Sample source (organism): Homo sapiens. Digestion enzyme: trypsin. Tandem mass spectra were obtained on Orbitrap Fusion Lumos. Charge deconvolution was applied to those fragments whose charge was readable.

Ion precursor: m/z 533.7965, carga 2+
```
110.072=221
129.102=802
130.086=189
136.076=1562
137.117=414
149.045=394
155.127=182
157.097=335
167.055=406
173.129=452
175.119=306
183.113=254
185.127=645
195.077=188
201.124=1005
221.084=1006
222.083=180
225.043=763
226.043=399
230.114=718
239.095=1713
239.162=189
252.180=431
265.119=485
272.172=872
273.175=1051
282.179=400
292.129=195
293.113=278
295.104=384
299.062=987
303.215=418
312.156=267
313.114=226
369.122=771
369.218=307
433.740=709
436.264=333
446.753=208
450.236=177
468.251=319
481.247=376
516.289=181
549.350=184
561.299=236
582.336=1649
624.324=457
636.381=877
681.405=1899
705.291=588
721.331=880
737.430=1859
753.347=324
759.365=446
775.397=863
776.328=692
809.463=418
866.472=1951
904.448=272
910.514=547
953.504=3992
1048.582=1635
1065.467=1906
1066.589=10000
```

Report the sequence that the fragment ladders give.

With a charge of 2+, the precursor at m/z 533.7965 amounts to 1065.578 Da as a neutral molecule.

Here is the y series, read from the C-terminus and starting from water plus a proton (19.018):
y1 185.127: +166.109 = R(+10.01)
y? 436.264: +251.137 = a stretch of undetermined residues
y? 549.350: +113.086 = L/I
y? 636.381: +87.031 = S
y? 737.430: +101.049 = T
y? 866.472: +129.042 = E
y? 953.504: +87.032 = S
What remains between the final y ion and the whole peptide (MH+)? 113.08 = L/I

The steps fix LSETSL{251.137}R[Label:13C(6)15N(4)], where a mass stands for residues that they leave open. I and L are not distinguished.

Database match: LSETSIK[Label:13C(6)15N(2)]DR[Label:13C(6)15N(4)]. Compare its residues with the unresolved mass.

Gap 251.137 -> K[Label:13C(6)15N(2)]D (251.136)
The peptide's calculated mass is 1065.579 Da.

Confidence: 0.99
Peak assignments: y(1)+ +R[Label:13C(6)15N(4)] at 185.127; y(3)+ +K[Label:13C(6)15N(2)]D at 436.264; y(4)+ +I at 549.350; y(5)+ +S at 636.381; y(6)+ +T at 737.430; y(6)++ at 369.218; y(7)+ +E at 866.472; y(7)++ at 433.740; y(8)+ +S at 953.504; b(2)+ +LS at 201.124; y(8)-H2O++ at 468.251; b(2)-H2O+ at 183.113; b(3)-H2O+ at 312.156; a(2)+ at 173.129; p+ at 1066.589